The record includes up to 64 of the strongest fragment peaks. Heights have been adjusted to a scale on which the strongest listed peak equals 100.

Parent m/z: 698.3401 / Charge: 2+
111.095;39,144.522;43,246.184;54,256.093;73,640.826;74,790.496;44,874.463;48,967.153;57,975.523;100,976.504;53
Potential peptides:
#1 DTGFTDQAKGEVK [0.90]
PTMs: none | Calculated mass: 1394.6678 Da | Precursor error: -1.5 ppm | Backbone bonds with an ion: 4 of 12 | Residues whose order the peaks leave open: T2-F4, D6-E11, V12-K13
Ions assigned: {"y2": 246.184, "b3-H2O": 256.093, "y12^2": 640.826, "y8": 874.463, "y9": 975.523}

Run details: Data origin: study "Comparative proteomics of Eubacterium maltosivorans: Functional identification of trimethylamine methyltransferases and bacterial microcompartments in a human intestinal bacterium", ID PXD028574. Species of origin: Eubacterium maltosivorans. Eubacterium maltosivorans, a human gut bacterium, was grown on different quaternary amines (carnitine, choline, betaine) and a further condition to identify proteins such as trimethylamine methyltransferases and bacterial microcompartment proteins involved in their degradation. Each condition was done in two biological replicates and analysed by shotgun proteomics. Sample conditions: material: cells; medium: basal medium with 2.5 g/L peptone and 2.5 g/L yeast extract; treatment: carnitine; dose: 20 mM; time: late exponential phase. The proteins underwent trypsin digestion. How were the spectra acquired? On Orbitrap Exploris 480, using HCD.